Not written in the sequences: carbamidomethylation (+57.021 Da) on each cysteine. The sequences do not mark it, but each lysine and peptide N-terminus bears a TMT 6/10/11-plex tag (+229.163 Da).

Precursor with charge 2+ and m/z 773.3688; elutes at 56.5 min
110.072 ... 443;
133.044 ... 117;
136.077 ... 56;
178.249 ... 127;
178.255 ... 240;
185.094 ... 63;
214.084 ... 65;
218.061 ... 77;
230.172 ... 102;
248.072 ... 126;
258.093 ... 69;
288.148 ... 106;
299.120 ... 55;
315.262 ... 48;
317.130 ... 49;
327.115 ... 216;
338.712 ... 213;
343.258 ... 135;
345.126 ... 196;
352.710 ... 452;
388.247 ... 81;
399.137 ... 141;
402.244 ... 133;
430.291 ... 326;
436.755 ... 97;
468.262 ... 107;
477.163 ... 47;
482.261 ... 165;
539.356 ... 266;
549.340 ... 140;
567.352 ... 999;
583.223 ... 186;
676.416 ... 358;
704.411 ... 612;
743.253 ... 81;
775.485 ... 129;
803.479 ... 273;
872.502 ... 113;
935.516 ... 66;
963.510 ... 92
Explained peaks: y3 +CGY (399.137); y5 +PS (583.223); y6 +C (743.253); b1 +L (343.258); b2 +S (430.291); b3 +H (567.352); b4 +H (704.411); b5 +V (803.479); b5^2+ (402.244); b6 +C (963.510); b6^2+ (482.261); b3-H2O (549.340); a1 (315.262); a3 (539.356); a4 (676.416); a5 (775.485); a6 (935.516); int. PS (185.094); int. CG (218.061); int. SC (248.072); int. CP (258.093); int. CPS-H2O (327.115); int. CPS (345.126); immonium H (110.072); immonium C(cam) (133.044); immonium Y (136.077); tag ion (230.172)
Ranking:
  LSHHVCPSCGY | 0.99
Mods: only the fixed ones; Monoisotopic mass: 1544.7067 Da; Error: +10.6 ppm; Matched intensity: 76%; Bonds covered: 7 of 10; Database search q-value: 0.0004; Species: Desulfitobacterium hafniense; Measured neutral mass: 1544.723 Da; Peptide ends: one end was not made by the enzyme; Order taken from the database: P7-S8, C9-Y11

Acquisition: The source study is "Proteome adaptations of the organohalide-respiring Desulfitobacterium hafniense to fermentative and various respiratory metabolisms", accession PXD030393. The origin of the sample is Desulfitobacterium hafniense DCB-2. Digestion of the proteins employed trypsin. Fragmentation was carried out by HCD, with Orbitrap Fusion Lumos as the instrument.